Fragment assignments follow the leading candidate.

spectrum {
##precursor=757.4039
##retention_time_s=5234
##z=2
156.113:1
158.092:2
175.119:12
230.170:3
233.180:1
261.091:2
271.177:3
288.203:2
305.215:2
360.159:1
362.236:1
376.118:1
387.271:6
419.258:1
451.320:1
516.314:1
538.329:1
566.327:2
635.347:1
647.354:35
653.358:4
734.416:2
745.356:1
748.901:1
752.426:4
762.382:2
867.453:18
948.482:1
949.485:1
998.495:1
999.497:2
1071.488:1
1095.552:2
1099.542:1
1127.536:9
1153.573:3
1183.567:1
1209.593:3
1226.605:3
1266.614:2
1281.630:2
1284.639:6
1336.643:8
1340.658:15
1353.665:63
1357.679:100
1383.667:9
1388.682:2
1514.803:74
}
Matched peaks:
  175.119 y1 +R
  288.203 y2 +L
  387.271 y3 +V
  516.314 y4 +E
  647.354 y5 +M
  762.382 y6 +D
  948.482 y8 +SV
  1095.552 y9 +F
  362.236 b1 +[TMTpro]-G
  419.258 b2 +G
  566.327 b3 +F
  653.358 b4 +S
  752.426 b5 +V
  867.453 b6 +D
  998.495 b7 +M
  1127.536 b8 +E
  1226.605 b9 +V
  158.092 y1-NH3
  271.177 y2-NH3
  745.356 y6-NH3
  635.347 b4-H2O
  734.416 b5-H2O
  538.329 a3
  1099.542 a8
  360.159 int MEV
  376.118 int DME
  305.215 tag ion
  949.485 y8 isotope
Best hit: [TMTpro]-GGFSVDMEVLR 0.99
Modified residues: a TMTpro tag on the N-terminus | Monoisotopic mass: 1512.7931 Da | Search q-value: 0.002 | Source protein: Synapsin-1 (Syn1, P09951) | Precursor neutral mass: 1512.793 Da | Termini: one end was not made by the enzyme

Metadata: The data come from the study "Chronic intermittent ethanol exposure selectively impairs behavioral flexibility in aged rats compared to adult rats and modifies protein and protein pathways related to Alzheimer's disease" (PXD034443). Organism: Rattus norvegicus. The sample: material: hippocampus; time: young adult (8 weeks old at start); tmt mix: ethanol gavage and water gavage rats; fraction: 1. Protease for the digest: trypsin. Mass spectrometer used: Q Exactive HF.